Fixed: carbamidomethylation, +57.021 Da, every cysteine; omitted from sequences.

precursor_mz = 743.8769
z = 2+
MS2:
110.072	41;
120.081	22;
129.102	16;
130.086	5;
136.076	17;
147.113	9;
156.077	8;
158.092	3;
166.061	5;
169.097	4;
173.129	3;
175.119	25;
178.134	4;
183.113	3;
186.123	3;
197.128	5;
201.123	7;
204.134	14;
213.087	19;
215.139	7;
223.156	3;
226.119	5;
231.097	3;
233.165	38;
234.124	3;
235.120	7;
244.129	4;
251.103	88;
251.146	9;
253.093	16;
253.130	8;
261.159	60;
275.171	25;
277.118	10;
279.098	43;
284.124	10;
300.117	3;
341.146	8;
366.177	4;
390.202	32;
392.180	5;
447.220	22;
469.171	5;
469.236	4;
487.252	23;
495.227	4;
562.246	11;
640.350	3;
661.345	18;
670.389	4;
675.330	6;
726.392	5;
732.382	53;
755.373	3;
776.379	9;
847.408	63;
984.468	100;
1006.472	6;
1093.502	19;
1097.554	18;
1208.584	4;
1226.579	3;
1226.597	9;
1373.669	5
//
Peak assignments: 175.119 -> y1+ +R | 661.345 -> y6+ | 732.382 -> y7+ +A | 847.408 -> y8+ +D | 984.468 -> y9+ +H | 1097.554 -> y10+ +I | 1226.597 -> y11+ +E | 1373.669 -> y12+ +F | 261.159 -> b2+ +LF | 390.202 -> b3+ +E | 640.350 -> b5+ +IH | 755.373 -> b6+ +D | 158.092 -> y1-NH3+ | 1208.584 -> y11-H2O+ | 233.165 -> a2+ | 253.093 -> int. HD | 277.118 -> int. FE | 366.177 -> int. IHD | 110.072 -> immonium H | 120.081 -> immonium F
Proposed peptides:
1) LFEIHDAGACVVR | very high
Modifications: only the fixed ones; Backbone bonds with an ion: 8 of 12; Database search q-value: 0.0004

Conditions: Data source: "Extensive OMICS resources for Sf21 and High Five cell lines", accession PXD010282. The study's record names Spodoptera frugiperda and Trichoplusia ni. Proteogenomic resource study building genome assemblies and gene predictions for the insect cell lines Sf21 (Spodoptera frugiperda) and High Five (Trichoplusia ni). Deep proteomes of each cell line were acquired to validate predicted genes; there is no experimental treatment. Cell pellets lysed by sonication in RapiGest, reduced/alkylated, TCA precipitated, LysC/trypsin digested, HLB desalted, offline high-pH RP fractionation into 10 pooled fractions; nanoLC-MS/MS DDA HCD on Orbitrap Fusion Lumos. The sample: strain: Sf21; material: cells; extract: tryptic peptides, high pH reversed-phase prefractionated; method: MaxQuant Andromeda peak list, HCD FTMS. Proteins were cut into peptides with trypsin. These are deconvoluted peaks, so an ion of higher charge, the precursor included, can appear at its 1+ m/z.